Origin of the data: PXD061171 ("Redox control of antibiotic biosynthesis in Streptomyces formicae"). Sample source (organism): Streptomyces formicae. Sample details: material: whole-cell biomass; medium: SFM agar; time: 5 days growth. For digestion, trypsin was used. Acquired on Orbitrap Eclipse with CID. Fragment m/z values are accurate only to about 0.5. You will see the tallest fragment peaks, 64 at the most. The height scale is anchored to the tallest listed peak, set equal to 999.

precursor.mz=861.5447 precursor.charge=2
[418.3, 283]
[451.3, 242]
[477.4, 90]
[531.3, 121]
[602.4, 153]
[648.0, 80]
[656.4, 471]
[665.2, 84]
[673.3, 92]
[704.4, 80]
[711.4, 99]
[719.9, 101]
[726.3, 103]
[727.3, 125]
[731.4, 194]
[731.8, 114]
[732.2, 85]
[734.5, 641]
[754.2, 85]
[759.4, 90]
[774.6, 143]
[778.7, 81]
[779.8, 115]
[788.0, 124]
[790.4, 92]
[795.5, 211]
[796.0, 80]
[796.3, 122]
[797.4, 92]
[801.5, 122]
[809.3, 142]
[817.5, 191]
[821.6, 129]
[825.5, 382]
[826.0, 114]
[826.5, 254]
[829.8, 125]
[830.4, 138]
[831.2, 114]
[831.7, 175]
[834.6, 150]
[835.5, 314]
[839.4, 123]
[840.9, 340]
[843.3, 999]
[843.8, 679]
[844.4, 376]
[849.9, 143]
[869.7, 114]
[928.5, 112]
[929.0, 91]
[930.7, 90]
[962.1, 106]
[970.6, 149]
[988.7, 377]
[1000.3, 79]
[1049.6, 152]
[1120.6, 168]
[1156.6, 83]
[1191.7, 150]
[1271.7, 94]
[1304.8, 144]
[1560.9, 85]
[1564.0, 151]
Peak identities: 451.3 y1+ +K(tmtpro), 734.5 y3+ +PW, 835.5 y4+ +T, 1049.6 y6+ +TL, 1120.6 y7+ +A, 1191.7 y8+ +A, 1304.8 y9+ +L, 418.3 b1+ +(tmtpro)-L, 531.3 b2+ +L, 602.4 b3+ +A, 774.6 b5+ +AT, 988.7 b7+ +LT, 1271.7 b9+ +PW, 817.5 y4-H2O+, 970.6 b7-H2O+
Top candidate: (tmtpro)-LLAATLTPWK(tmtpro), probability 0.99
Modifications: a TMTpro tag on the N-terminus and a TMTpro tag on K10
Chemical formula: C70[13C]14H138N14[15N]4O19
Precursor mass error: +0.7 ppm
Share of listed intensity explained: 29%
Backbone bonds with an ion: 8 of 9
Precursor neutral mass: 1721.075 Da
Order not shown by the fragments: P8-W9